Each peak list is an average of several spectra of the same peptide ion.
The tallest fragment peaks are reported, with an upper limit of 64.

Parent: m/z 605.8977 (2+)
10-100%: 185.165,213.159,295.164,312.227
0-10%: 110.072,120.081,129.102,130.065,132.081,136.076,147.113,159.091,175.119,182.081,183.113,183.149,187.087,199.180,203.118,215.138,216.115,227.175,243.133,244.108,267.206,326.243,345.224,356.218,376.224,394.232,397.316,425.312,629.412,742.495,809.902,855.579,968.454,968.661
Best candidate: ELLLLVNLKR [90%]
Calculated monoisotopic mass: 1209.7809 Da
Matched intensity: 7%
Cleavages seen: 5 of 9
Source protein: DNA polymerase III subunit delta (holA, P28630)
Order taken from the database: E1-L2, V6-K9
Peak identities:
* 175.119 = y1
* 629.412 = y5
* 742.495 = y6
* 855.579 = y7
* 968.661 = y8
* 243.133 = b2
* 356.218 = b3
* 215.138 = a2

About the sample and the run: The biological material was derived from Escherichia coli. Fragmentation mode: HCD.